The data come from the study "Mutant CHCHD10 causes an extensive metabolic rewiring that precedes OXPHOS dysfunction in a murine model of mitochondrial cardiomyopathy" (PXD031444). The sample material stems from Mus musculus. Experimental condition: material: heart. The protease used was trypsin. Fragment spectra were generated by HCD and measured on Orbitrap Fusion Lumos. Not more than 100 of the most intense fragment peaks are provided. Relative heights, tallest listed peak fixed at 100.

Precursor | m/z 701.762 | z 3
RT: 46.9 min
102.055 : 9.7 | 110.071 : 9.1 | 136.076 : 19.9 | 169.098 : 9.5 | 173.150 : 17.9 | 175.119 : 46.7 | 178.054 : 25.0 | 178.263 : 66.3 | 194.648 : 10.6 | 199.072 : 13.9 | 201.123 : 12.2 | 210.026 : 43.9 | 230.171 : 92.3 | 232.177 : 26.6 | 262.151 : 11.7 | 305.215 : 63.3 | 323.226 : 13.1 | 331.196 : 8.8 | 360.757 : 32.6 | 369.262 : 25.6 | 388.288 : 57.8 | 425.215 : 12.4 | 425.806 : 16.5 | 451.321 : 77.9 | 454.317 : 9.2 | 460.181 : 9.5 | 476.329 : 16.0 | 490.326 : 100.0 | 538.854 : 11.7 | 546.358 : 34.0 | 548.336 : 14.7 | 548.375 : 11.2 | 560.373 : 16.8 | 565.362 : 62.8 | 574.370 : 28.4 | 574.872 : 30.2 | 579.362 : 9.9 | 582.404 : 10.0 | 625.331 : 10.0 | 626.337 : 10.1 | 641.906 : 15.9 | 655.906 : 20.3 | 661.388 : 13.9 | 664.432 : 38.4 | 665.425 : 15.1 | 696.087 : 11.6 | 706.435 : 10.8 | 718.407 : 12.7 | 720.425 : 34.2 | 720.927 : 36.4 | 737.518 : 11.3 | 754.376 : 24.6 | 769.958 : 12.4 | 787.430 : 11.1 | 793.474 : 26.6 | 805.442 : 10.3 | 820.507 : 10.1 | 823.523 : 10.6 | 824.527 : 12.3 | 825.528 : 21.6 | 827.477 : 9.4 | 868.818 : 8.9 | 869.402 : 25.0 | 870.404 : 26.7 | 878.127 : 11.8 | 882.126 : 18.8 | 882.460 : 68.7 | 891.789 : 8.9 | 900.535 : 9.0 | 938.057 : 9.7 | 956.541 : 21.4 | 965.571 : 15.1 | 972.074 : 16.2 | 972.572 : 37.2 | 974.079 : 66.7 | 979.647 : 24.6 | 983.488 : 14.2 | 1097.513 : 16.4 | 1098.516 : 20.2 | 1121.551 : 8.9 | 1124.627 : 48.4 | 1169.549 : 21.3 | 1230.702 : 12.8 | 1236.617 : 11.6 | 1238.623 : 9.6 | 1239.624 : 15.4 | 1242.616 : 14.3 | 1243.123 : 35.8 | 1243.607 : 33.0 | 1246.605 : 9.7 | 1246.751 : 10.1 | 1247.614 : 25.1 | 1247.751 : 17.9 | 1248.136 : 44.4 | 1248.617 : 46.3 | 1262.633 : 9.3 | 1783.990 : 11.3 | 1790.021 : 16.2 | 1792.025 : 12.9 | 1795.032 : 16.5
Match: [+304.2071]-K[+304.2071]LEPAYQ[+0.9840]VNK[+304.2071]
Confidence: 0.99
Modified residues: a TMTpro tag on the N-terminus, a TMTpro tag on K1, deamidation on Q7 and a TMTpro tag on K10
Elemental formula: C78[13C]21H162N16[15N]6O26
Theoretical neutral mass: 2102.2557 Da
Intensity explained: 32%
Bond coverage: 9 of 9
Source protein: Myosin-binding protein C, cardiac-type (Mybpc3, O70468)
Protein positions: 364-373
Protein's organism: Mus musculus
Order not shown by the fragments: none
Fragment matches: 490.326 is b3++, 451.321 is y1, 305.215 is whole tag, 565.362 is y2, 1124.627 is y7, 664.432 is y3, 720.927 is b7++ isotope, 720.425 is b7++, 574.872 is b5++ isotope, 574.370 is b5++, 793.474 is y4, 369.262 is b1++, 979.647 is b3, 956.541 is y5, 655.906 is b6++, 136.076 is immonium Y, 425.806 is b2++, 548.336 is y2-NH3, 769.958 is b8++, 538.854 is b4++, 696.087 is parent-NH3+++, 737.518 is b1, 102.055 is immonium E